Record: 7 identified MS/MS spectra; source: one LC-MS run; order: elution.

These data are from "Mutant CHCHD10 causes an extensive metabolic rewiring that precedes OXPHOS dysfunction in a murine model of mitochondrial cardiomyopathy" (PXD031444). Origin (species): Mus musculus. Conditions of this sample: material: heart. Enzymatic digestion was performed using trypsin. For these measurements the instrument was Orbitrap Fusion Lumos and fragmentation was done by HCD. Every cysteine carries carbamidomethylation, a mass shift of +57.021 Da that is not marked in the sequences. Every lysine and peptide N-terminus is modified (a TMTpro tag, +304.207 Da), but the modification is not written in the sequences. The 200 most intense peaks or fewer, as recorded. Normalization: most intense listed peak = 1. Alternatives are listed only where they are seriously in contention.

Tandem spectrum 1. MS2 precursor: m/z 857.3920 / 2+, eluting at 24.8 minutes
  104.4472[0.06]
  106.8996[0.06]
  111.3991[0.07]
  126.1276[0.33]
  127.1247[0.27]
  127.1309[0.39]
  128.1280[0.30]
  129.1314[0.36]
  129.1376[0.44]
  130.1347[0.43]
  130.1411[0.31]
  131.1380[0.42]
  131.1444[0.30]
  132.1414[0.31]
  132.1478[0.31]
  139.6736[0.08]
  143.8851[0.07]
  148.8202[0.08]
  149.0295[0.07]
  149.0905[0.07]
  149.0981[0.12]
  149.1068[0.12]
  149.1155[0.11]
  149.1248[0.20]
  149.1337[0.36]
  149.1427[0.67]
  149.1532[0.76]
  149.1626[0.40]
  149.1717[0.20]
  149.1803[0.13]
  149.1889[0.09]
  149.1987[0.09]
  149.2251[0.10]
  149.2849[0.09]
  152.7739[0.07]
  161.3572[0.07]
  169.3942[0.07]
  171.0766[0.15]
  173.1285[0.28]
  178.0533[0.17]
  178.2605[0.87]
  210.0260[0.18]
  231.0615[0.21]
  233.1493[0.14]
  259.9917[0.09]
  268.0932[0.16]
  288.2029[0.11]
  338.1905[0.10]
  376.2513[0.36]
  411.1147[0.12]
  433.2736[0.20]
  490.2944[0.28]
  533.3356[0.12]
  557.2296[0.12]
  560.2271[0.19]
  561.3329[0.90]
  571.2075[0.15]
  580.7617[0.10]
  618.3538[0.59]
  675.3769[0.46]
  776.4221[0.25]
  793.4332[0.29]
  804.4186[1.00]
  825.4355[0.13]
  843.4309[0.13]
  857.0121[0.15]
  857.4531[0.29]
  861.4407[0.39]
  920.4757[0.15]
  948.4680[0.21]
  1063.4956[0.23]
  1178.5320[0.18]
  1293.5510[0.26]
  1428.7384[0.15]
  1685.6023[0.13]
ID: AGGAGGEGSDDDTSLT
Probability: 0.99
Calculated monoisotopic mass: 1712.7662 Da; Precursor mass error: +1.9 ppm; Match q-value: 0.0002; Precursor neutral mass: 1712.769 Da
Peak annotations: 126.1276 reporter, 127.1247 reporter, 127.1309 reporter, 128.1280 reporter, 129.1314 reporter, 129.1376 reporter, 130.1347 reporter, 130.1411 reporter, 131.1380 reporter, 131.1444 reporter, 132.1414 reporter, 132.1478 reporter, 233.1493 y2, 376.2513 b1, 433.2736 b2, 490.2944 b3, 533.3356 a4, 561.3329 b4, 618.3538 b5, 675.3769 b6, 776.4221 a7, 804.4186 b7, 843.4309 b8-H2O, 861.4407 b8, 920.4757 a9, 948.4680 b9, 1063.4956 b10, 1178.5320 b11, 1293.5510 b12

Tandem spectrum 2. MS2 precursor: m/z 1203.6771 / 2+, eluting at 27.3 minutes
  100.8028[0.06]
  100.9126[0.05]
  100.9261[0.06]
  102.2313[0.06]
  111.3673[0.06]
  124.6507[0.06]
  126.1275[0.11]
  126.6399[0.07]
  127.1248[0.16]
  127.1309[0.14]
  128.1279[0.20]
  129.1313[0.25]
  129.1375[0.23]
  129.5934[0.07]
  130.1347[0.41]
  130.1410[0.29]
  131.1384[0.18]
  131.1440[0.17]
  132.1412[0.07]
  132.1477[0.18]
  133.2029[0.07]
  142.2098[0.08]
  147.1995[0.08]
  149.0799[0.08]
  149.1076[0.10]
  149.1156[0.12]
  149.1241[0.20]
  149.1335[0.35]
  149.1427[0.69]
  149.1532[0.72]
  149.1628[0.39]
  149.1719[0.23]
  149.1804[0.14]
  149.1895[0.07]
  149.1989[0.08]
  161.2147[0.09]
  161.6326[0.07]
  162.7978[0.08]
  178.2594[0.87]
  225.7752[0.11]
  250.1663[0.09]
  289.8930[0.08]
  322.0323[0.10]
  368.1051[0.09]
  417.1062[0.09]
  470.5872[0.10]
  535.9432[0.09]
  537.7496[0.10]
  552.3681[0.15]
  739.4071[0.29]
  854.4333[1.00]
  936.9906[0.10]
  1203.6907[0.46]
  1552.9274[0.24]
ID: RYDDPEVQKDTK
Probability: 0.90
Calculated monoisotopic mass: 2405.3372 Da; Precursor mass error: +1.0 ppm; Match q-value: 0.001; Precursor neutral mass: 2405.340 Da
Peak annotations: 126.1275 reporter, 127.1248 reporter, 127.1309 reporter, 128.1279 reporter, 129.1313 reporter, 129.1375 reporter, 130.1347 reporter, 130.1410 reporter, 131.1384 reporter, 131.1440 reporter, 132.1412 reporter, 132.1477 reporter, 552.3681 y2, 739.4071 b3, 854.4333 b4, 1552.9274 y8

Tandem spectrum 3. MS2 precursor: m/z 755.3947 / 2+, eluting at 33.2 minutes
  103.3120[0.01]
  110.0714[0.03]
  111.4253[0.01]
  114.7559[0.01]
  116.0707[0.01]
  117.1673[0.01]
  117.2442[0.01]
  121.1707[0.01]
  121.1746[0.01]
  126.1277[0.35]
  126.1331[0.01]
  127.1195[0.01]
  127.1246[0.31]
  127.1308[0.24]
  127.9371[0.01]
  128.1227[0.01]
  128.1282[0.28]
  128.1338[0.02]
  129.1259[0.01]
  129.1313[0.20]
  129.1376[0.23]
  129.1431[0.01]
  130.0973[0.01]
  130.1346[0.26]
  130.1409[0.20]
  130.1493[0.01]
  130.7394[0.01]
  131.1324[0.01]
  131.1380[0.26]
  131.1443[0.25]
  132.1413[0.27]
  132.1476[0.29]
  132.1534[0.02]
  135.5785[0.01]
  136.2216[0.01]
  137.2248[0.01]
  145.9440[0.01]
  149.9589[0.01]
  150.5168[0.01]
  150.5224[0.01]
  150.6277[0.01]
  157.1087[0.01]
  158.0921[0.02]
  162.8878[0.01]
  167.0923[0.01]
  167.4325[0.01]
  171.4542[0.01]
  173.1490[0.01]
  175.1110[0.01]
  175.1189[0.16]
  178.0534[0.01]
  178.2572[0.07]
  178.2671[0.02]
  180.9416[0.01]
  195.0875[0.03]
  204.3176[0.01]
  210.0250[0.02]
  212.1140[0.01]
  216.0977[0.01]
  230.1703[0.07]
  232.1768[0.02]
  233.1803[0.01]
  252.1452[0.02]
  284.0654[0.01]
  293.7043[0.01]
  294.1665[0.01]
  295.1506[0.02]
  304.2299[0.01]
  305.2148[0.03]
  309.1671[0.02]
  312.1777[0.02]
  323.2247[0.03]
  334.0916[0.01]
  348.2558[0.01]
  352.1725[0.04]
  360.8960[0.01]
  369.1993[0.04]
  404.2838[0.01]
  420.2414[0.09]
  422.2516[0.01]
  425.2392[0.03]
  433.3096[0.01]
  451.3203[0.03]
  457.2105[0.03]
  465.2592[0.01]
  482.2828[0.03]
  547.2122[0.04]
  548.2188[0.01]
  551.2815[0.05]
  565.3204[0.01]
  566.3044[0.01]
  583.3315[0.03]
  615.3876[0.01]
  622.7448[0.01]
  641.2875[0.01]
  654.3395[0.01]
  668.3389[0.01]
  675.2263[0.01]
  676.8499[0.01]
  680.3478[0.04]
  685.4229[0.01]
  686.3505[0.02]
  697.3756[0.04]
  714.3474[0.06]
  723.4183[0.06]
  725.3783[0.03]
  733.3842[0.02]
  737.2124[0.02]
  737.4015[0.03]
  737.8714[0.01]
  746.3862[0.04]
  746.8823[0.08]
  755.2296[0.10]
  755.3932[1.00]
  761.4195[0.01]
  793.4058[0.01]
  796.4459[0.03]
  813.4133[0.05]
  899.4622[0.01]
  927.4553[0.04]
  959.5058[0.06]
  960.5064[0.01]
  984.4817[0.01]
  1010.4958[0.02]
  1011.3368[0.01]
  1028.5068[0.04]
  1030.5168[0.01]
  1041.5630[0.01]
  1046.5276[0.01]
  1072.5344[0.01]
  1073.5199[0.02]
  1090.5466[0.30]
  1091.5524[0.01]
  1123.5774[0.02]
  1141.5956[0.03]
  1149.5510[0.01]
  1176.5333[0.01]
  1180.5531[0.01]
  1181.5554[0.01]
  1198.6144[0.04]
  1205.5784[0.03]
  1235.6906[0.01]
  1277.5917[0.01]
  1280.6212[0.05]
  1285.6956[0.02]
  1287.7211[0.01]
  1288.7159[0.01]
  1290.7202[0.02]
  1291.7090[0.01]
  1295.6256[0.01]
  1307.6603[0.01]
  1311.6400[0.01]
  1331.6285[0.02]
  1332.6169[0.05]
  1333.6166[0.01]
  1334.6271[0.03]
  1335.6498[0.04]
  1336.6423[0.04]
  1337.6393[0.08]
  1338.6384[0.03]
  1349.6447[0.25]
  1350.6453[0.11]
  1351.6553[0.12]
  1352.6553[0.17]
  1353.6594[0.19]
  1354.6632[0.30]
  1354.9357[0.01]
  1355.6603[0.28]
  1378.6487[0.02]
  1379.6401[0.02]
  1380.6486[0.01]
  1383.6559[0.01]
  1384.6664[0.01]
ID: DMYVNTIGHR
Probability: 0.99
Calculated monoisotopic mass: 1508.7730 Da; Precursor mass error: +1.2 ppm; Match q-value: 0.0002; Precursor neutral mass: 1508.775 Da
Peak annotations: 110.0714 imm(H), 126.1277 reporter, 126.1331 reporter, 127.1195 reporter, 127.1246 reporter, 127.1308 reporter, 128.1227 reporter, 128.1282 reporter, 128.1338 reporter, 129.1259 reporter, 129.1313 reporter, 129.1376 reporter, 129.1431 reporter, 130.1346 reporter, 130.1409 reporter, 131.1324 reporter, 131.1380 reporter, 131.1443 reporter, 132.1413 reporter, 132.1476 reporter, 132.1534 reporter, 157.1087 y1-H2O, 158.0921 y1-NH3, 175.1189 y1, 294.1665 y2-H2O, 295.1506 y2-NH3, 305.2148 tag ion, 312.1777 y2, 352.1725 y3-NH3, 369.1993 y3, 420.2414 b1, 465.2592 y4-NH3, 482.2828 y4, 551.2815 b2, 565.3204 y5-H2O, 566.3044 y5-NH3, 583.3315 y5, 668.3389 b9++, 680.3478 y6-NH3, 686.3505 a3, 697.3756 y6, 714.3474 b3, 746.3862 precursor-H2O++, 746.8823 precursor-NH3++, 755.3932 precursor++, 796.4459 y7, 813.4133 b4, 899.4622 a5, 927.4553 b5, 959.5058 y8, 960.5064 y8 M+1, 1010.4958 b6-H2O, 1028.5068 b6, 1072.5344 y9-H2O, 1073.5199 y9-NH3, 1090.5466 y9, 1091.5524 y9 M+1, 1123.5774 b7-H2O, 1141.5956 b7, 1198.6144 b8

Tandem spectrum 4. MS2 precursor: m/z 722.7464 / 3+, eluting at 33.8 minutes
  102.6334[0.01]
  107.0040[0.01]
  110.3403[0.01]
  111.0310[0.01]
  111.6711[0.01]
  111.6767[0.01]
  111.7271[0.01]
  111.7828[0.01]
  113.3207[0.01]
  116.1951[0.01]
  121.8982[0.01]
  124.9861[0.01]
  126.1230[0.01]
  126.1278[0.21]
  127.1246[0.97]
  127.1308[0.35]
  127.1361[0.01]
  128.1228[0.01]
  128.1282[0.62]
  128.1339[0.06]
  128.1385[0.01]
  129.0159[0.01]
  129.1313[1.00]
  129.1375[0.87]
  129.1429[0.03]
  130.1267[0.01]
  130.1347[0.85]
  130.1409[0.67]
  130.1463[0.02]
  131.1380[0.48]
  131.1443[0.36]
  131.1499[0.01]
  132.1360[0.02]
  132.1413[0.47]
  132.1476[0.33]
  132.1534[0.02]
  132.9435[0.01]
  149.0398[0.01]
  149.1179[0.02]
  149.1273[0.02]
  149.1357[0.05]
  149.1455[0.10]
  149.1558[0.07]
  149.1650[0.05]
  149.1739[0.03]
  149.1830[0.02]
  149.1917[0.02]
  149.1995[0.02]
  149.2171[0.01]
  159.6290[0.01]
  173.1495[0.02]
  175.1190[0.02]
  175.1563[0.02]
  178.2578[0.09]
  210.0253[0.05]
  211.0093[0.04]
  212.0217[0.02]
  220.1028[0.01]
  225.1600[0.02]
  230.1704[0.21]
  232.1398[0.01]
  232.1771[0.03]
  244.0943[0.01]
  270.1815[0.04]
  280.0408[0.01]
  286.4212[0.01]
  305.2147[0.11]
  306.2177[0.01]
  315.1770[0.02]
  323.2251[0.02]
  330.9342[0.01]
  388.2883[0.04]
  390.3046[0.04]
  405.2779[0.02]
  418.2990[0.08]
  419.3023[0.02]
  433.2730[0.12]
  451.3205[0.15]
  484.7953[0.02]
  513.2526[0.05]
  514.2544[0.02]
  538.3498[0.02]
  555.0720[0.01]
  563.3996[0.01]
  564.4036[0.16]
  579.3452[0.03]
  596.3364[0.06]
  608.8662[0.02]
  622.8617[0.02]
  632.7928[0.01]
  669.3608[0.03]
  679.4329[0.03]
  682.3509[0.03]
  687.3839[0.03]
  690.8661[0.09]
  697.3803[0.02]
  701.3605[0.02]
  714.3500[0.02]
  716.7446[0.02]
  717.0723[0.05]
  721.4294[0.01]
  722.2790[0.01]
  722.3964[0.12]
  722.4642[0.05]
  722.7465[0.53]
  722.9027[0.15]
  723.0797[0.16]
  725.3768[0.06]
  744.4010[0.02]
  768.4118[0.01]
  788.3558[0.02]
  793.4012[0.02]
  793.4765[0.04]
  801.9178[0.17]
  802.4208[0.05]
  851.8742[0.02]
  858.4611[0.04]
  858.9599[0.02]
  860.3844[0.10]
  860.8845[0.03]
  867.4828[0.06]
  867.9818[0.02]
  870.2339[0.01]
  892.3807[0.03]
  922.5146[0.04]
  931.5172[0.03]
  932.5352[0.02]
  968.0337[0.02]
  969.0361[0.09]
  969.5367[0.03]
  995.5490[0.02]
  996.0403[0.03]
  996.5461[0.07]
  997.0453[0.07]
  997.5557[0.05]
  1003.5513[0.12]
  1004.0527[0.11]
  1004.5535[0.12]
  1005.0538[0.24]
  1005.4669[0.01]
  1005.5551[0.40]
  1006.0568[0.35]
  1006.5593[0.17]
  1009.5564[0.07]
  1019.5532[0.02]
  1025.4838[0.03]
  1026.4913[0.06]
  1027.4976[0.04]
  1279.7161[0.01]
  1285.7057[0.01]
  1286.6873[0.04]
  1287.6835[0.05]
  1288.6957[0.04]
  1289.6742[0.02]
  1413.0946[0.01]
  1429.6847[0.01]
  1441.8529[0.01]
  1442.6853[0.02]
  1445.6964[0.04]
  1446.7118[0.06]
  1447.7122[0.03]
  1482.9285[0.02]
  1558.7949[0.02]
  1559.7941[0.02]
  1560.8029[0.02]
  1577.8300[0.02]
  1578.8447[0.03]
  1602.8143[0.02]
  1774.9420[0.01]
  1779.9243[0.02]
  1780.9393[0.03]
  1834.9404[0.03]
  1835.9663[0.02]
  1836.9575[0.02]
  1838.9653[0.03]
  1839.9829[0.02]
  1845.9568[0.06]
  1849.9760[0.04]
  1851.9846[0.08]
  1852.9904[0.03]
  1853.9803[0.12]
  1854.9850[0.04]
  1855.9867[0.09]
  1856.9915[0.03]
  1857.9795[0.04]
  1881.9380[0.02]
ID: QYEKSENDLK
Probability: 0.99
Calculated monoisotopic mass: 2165.2150 Da; Precursor mass error: +1.1 ppm; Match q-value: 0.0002; Precursor neutral mass: 2165.217 Da
Peak annotations: 126.1230 reporter, 126.1278 reporter, 127.1246 reporter, 127.1308 reporter, 127.1361 reporter, 128.1228 reporter, 128.1282 reporter, 128.1339 reporter, 128.1385 reporter, 129.1313 reporter, 129.1375 reporter, 129.1429 reporter, 130.1347 reporter, 130.1409 reporter, 130.1463 reporter, 131.1380 reporter, 131.1443 reporter, 131.1499 reporter, 132.1360 reporter, 132.1413 reporter, 132.1476 reporter, 132.1534 reporter, 305.2147 tag ion, 306.2177 tag ion M+1, 405.2779 a1, 433.2730 b1, 451.3205 y1, 564.4036 y2, 579.3452 b4++, 596.3364 b2, 622.8617 b5++, 679.4329 y3, 687.3839 b6++, 697.3803 a3, 716.7446 precursor-H2O+++, 717.0723 precursor-NH3+++, 722.7465 precursor+++, 723.0797 precursor+++ M+1, 725.3768 b3, 744.4010 b7++, 793.4012 b8-NH3++, 793.4765 y4, 801.9178 b8++, 802.4208 b8++ M+1, 858.4611 b9++, 858.9599 b9++ M+1, 867.4828 y9++, 867.9818 y9++ M+1, 922.5146 y5, 1009.5564 y6, 1441.8529 y7, 1602.8143 b8

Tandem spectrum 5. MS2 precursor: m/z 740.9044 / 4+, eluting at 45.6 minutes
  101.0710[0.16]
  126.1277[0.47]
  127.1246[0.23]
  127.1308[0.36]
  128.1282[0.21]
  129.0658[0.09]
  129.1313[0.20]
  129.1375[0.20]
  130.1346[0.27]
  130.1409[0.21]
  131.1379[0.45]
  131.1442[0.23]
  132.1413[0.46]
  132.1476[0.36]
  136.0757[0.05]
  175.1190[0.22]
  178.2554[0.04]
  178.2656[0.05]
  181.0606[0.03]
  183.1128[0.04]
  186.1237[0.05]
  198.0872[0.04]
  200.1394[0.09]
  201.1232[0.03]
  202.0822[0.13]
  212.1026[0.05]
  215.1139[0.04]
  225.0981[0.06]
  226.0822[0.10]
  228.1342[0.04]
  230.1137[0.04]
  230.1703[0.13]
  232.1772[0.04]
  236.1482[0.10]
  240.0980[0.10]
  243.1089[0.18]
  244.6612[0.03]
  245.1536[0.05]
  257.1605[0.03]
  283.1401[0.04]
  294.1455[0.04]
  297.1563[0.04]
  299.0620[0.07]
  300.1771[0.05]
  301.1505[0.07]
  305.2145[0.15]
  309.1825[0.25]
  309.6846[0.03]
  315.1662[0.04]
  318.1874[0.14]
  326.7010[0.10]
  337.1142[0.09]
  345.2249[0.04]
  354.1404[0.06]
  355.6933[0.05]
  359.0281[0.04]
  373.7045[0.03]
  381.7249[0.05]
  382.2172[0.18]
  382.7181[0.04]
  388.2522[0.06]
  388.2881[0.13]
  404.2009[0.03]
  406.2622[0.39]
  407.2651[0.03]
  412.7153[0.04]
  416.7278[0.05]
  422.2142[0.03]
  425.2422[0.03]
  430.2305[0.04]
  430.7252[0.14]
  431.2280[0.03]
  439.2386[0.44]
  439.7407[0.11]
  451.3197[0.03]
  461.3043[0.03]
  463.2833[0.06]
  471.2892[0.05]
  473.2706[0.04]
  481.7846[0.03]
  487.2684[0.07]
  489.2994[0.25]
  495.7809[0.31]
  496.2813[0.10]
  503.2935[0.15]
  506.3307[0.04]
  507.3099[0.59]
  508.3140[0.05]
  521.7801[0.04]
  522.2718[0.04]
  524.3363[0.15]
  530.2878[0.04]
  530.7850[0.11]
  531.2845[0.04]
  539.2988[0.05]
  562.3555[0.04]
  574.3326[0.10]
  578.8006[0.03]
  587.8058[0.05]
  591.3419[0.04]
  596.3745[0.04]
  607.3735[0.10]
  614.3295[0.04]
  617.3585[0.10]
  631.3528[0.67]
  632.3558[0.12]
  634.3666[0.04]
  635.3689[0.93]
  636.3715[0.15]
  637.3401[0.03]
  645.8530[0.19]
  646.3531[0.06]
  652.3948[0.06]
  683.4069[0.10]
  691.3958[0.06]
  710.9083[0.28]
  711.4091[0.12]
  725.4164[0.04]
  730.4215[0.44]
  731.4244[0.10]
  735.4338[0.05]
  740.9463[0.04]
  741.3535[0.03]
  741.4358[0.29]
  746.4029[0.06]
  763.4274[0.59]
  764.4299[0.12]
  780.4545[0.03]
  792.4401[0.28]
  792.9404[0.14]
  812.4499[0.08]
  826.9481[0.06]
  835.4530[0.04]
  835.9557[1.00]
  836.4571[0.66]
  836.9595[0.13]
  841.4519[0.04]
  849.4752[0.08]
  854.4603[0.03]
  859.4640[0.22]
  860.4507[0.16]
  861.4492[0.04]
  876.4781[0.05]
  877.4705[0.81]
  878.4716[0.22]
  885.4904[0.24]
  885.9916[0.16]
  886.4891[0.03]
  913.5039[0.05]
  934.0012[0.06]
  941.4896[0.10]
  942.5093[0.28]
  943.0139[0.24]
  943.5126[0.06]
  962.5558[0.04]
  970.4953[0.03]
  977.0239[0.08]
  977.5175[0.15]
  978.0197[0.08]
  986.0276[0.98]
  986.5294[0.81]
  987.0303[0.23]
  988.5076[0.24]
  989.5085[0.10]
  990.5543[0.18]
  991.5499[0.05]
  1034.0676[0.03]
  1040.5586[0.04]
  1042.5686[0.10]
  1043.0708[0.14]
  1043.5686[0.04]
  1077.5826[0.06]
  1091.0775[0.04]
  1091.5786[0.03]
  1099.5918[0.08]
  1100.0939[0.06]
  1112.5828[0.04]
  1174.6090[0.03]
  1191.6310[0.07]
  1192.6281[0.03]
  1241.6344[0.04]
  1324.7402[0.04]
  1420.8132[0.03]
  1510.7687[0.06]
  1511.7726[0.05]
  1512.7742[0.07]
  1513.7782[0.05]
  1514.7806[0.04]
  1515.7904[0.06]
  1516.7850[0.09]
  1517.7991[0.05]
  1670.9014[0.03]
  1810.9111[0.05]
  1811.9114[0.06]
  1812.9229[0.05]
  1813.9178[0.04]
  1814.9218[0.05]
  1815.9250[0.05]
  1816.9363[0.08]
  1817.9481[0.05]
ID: TTQQNISNVSYKEEVGAGTAVR
Probability: 0.99
Calculated monoisotopic mass: 2959.5860 Da; Precursor mass error: +0.8 ppm; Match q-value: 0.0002; Precursor neutral mass: 2959.588 Da
Peak annotations: 101.0710 imm(Q), 126.1277 reporter, 127.1246 reporter, 127.1308 reporter, 128.1282 reporter, 129.0658 int GA, 129.1313 reporter, 129.1375 reporter, 130.1346 reporter, 130.1409 reporter, 131.1379 reporter, 131.1442 reporter, 132.1413 reporter, 132.1476 reporter, 136.0757 imm(Y), 175.1190 y1, 183.1128 int IS-H2O, 200.1394 int NI-CO, 201.1232 int IS, 202.0822 int SN, 212.1026 int TQ-H2O, 215.1139 int QN-CO, 228.1342 int NI, 230.1137 int TQ, 243.1089 int QN, 257.1605 y2-NH3, 283.1401 int SNV-H2O, 297.1563 int NIS-H2O, 301.1505 int SNV, 305.2145 tag ion, 315.1662 int NIS, 345.2249 y3, 406.2622 b1, 407.2651 b1 M+1, 489.2994 b2-H2O, 503.2935 y5, 507.3099 b2, 508.3140 b2 M+1, 562.3555 int KE, 574.3326 y6, 596.3745 int YK, 607.3735 a3, 614.3295 y7-NH3, 617.3585 b3-H2O, 631.3528 y7, 632.3558 y7 M+1, 635.3689 b3, 636.3715 b3 M+1, 683.4069 int SYK, 691.3958 int KEE, 710.9083 y11++, 711.4091 y11++ M+1, 725.4164 int YKE, 730.4215 y8, 731.4244 y8 M+1, 735.4338 a4, 746.4029 b4-NH3, 763.4274 b4, 764.4299 b4 M+1, 792.4401 y12++, 792.9404 y12++ M+1, 812.4499 int SYKE, 826.9481 y13-H2O++, 835.9557 y13++, 836.4571 y13++ M+1, 836.9595 y13++ M+2, 841.4519 y9-H2O, 849.4752 a5, 854.4603 int YKEE, 859.4640 y9, 860.4507 b5-NH3, 861.4492 b5-NH3 M+1, 876.4781 y14-H2O++, 877.4705 b5, 878.4716 b5 M+1, 885.4904 y14++, 885.9916 y14++ M+1, 886.4891 y14++ M+2, 934.0012 y15-NH3++, 942.5093 y15++, 943.0139 y15++ M+1, 943.5126 y15++ M+2, 962.5558 a6, 970.4953 y10-H2O, 977.0239 y16-H2O++, 977.5175 y16-NH3++, 978.0197 y16-NH3++ M+1, 986.0276 y16++, 986.5294 y16++ M+1, 987.0303 y16++ M+2, 988.5076 y10, 989.5085 y10 M+1, 990.5543 b6, 991.5499 b6 M+1, 1042.5686 y17++, 1043.0708 y17++ M+1, 1043.5686 y17++ M+2, 1077.5826 b7, 1091.0775 y18-NH3++, 1091.5786 y18-NH3++ M+1, 1099.5918 y18++, 1100.0939 y18++ M+1, 1174.6090 b8-NH3, 1191.6310 b8, 1192.6281 b8 M+1, 1420.8132 y11, 1670.9014 y13

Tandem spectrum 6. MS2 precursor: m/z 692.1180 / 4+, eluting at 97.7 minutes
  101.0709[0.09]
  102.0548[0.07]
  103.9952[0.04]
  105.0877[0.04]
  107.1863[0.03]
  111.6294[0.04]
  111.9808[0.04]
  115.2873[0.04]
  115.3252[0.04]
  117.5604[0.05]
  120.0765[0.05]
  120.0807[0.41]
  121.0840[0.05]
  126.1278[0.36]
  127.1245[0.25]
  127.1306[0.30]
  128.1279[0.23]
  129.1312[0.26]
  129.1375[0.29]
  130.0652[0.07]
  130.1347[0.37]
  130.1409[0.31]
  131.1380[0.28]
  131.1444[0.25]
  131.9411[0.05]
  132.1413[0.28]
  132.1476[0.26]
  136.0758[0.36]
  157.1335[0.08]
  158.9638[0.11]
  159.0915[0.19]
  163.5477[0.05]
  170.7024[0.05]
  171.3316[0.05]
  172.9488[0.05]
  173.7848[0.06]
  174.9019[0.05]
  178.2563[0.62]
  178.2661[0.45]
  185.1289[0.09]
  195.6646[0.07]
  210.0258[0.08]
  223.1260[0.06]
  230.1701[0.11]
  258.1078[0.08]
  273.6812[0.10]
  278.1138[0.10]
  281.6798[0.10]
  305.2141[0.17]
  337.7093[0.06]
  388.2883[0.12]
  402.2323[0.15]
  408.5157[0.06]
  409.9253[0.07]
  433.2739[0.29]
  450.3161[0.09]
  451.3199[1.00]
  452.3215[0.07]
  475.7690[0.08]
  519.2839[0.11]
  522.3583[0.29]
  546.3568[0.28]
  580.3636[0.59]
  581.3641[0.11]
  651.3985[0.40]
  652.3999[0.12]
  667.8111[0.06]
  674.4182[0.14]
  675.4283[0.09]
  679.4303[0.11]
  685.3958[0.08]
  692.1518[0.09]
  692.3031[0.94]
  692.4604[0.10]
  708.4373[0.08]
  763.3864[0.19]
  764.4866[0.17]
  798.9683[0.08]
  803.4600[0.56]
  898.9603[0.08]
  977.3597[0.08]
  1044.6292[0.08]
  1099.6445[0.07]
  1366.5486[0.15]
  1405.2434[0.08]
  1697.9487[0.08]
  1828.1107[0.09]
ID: QLQEFSSAIEEYNSALAEK
Probability: 0.90
Calculated monoisotopic mass: 2764.4416 Da; Precursor mass error: +0.5 ppm; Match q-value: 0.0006; Precursor neutral mass: 2764.443 Da
Peak annotations: 101.0709 imm(Q), 102.0548 imm(E), 120.0807 imm(F), 121.0840 imm(F) M+1, 126.1278 reporter, 127.1245 reporter, 127.1306 reporter, 128.1279 reporter, 129.1312 reporter, 129.1375 reporter, 130.1347 reporter, 130.1409 reporter, 131.1380 reporter, 131.1444 reporter, 132.1413 reporter, 132.1476 reporter, 136.0758 imm(Y), 157.1335 int AI-CO, 185.1289 int AI, 258.1078 int QE, 278.1138 int YN, 281.6798 y2-H2O++, 305.2141 tag ion, 433.2739 b1, 451.3199 y1, 452.3215 y1 M+1, 546.3568 b2, 580.3636 y2, 581.3641 y2 M+1, 651.3985 y3, 652.3999 y3 M+1, 674.4182 b3, 764.4866 y4, 803.4600 b4

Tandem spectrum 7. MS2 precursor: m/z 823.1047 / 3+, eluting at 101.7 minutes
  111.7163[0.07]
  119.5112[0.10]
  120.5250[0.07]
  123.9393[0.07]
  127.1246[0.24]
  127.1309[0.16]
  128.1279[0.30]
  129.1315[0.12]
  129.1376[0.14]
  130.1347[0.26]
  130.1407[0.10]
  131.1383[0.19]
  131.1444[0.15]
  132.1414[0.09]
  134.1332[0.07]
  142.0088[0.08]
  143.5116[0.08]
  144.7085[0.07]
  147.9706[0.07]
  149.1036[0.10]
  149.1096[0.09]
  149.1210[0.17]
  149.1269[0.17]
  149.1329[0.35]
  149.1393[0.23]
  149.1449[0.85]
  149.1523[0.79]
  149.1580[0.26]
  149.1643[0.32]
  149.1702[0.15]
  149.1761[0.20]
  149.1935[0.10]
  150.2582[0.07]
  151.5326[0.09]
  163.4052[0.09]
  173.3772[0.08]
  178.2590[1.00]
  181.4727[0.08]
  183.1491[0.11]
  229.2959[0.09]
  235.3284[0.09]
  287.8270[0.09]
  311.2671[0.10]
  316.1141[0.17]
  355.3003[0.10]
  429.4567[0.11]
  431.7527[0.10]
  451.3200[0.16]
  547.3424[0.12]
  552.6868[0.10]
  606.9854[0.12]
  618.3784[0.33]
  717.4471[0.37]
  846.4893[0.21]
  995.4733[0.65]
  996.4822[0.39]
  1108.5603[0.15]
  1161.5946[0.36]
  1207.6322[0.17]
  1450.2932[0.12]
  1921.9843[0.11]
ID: LEAVEGEEVVLPAWYTMAR
Probability: 0.90
Calculated monoisotopic mass: 2466.2789 Da; Precursor mass error: +5.4 ppm; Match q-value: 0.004; Precursor neutral mass: 2466.292 Da
Peak annotations: 127.1246 reporter, 127.1309 reporter, 128.1279 reporter, 129.1315 reporter, 129.1376 reporter, 130.1347 reporter, 130.1407 reporter, 131.1383 reporter, 131.1444 reporter, 132.1414 reporter, 316.1141 int EGE, 547.3424 b2, 618.3784 b3, 717.4471 b4, 846.4893 b5, 995.4733 y8, 996.4822 y8 M+1, 1108.5603 y9, 1161.5946 b8, 1207.6322 y10